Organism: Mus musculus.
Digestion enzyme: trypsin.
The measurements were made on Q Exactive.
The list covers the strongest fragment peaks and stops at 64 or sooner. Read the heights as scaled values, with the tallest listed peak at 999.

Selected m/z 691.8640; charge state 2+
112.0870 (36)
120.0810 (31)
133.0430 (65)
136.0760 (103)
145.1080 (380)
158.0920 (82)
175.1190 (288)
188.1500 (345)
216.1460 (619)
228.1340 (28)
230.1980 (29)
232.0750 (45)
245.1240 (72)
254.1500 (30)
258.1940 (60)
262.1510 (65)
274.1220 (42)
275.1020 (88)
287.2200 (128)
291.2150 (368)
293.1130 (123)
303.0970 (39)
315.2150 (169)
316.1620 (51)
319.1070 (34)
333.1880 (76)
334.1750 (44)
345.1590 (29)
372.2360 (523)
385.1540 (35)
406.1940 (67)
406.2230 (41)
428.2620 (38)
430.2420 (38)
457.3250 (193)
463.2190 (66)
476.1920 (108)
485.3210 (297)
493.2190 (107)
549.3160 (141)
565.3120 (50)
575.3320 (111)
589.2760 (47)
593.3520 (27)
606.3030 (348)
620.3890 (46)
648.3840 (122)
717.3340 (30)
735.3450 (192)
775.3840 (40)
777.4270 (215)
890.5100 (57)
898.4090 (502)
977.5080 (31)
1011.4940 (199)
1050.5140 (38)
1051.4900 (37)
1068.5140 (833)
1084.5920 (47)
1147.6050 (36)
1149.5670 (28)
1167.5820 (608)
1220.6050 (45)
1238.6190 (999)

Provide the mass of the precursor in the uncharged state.
1381.713 Da; that is (m/z − 1.00728) times 2.

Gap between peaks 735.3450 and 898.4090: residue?
The spacing comes out at 163.0640. That corresponds to tyrosine (Y), residue mass 163.0633.

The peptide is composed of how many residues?
It contains 11 residues.

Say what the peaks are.
y1 +R 175.12; y2 +S 262.15; y3 +A 333.19; y4 +C(+57.02) 493.22; y5 +L 606.30; y6 +E 735.35; y7 +Y 898.41; y8 +L 1011.49; y9 +G 1068.51; y10 +V 1167.58; b1 +(+144.10)-A 216.15; b2 +V 315.22; b3 +G 372.24; b4 +L 485.32; b5 +Y 648.38; b6 +E 777.43; b7 +L 890.51; y1-NH3 158.09; y2-NH3 245.12; y3-NH3 316.16; y4-NH3 476.19; y5-NH3 589.28; y6-H2O 717.33; y9-NH3 1051.49; y10-H2O 1149.57; a1 188.15; a2 287.22; a4 457.33; a5 620.39; C(+57.02)A internal 232.08; LC(+57.02) internal 274.12; YE-H2O internal 275.10; YE internal 293.11; C(+57.02)AS internal 319.11; GLY internal 334.18; LC(+57.02)A internal 345.16; LYE internal 406.19; GLYE internal 463.22; R-NH3 immonium 112.09; C(cam) immonium 133.04; Y immonium 136.08; tag ion 145.11

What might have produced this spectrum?
(+144.10)-AVGLYELC(+57.02)ASR
Confidence: near certain, 99%
Other contenders: -

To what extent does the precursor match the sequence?
The theoretical m/z is 691.8646, which gives an error of -0.8 ppm.

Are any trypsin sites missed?
No.

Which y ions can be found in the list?
y1, y2, y3, y4, y5, y6, y7, y8, y9 and y10.

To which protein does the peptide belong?
Ectonucleoside triphosphate diphosphohydrolase 6 (Entpd6, Q3U0P5), residues 320 to 330.